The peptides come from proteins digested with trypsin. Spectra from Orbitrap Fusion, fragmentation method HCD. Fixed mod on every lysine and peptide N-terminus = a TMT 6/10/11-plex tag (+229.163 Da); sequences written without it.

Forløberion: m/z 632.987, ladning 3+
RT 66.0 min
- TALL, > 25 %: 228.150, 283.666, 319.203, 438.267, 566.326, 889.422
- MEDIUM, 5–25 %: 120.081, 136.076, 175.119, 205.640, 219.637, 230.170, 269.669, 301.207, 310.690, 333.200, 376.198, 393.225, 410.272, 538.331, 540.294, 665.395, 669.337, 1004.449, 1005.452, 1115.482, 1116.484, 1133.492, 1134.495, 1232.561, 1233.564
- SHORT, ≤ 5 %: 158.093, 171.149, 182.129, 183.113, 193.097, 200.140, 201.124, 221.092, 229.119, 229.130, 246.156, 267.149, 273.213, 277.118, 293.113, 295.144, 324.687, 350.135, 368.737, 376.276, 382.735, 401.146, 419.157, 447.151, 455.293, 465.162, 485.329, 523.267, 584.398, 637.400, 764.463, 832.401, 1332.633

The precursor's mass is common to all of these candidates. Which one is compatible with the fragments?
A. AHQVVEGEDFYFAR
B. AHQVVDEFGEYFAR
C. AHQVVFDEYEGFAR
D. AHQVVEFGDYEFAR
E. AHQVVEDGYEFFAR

E, AHQVVEDGYEFFAR.

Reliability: 99%
Fragment matches: 120.081 is immonium F, 136.076 is immonium Y, 158.093 is y1-NH3+, 175.119 is y1+, 193.097 is int. GY-CO, 201.124 is int. VE-CO, 219.637 is b2++, 221.092 is int. GY, 229.119 is int. VE, 229.130 is y2-NH3+, 230.170 is whole tag, 246.156 is y2+, 267.149 is int. FF-CO, 273.213 is a1+, 277.118 is int. EF, 283.666 is b3++, 293.113 is int. YE, 295.144 is int. FF, 301.207 is b1+, 324.687 is b4-NH3++, 333.200 is b4++, 350.135 is int. GYE, 376.198 is y3-NH3+, 382.735 is b5++, 393.225 is y3+, 410.272 is a2+, 438.267 is b2+, 465.162 is int. EDGY, 523.267 is y4-NH3+, 538.331 is a3+, 540.294 is y4+, 566.326 is b3+, 637.400 is a4+, 665.395 is b4+, 669.337 is y5+, 764.463 is b5+, 832.401 is y6+, 889.422 is y7+, 1004.449 is y8+, 1005.452 is y8+ isotope, 1115.482 is y9-H2O+, 1116.484 is y9-H2O+ isotope, 1133.492 is y9+, 1134.495 is y9+ isotope, 1232.561 is y10+, 1233.564 is y10+ isotope